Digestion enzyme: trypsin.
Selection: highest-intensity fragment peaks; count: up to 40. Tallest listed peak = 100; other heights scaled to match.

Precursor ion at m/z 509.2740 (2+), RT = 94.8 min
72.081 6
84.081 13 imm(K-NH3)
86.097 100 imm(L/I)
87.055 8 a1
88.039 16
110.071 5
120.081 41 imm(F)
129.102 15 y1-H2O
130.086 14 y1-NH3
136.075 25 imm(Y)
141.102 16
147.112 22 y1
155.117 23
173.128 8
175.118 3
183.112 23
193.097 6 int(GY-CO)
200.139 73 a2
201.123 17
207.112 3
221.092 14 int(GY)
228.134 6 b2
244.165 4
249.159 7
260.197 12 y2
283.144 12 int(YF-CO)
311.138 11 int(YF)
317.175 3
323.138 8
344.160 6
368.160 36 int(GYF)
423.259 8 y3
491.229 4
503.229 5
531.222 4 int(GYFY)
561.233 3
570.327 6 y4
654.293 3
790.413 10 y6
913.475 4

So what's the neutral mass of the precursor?
By the relation M = (m/z − 1.00728) × 2, M is 1016.533 Da.

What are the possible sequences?
NIGYFYIK
Probability correct: 99%
Could also be: none

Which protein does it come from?
Putative pdz and lim domain protein (G4VPH8), residues 287 to 294.

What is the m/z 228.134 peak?
m/z 228.134: b2, the first 2 residues (NI), charge 1+.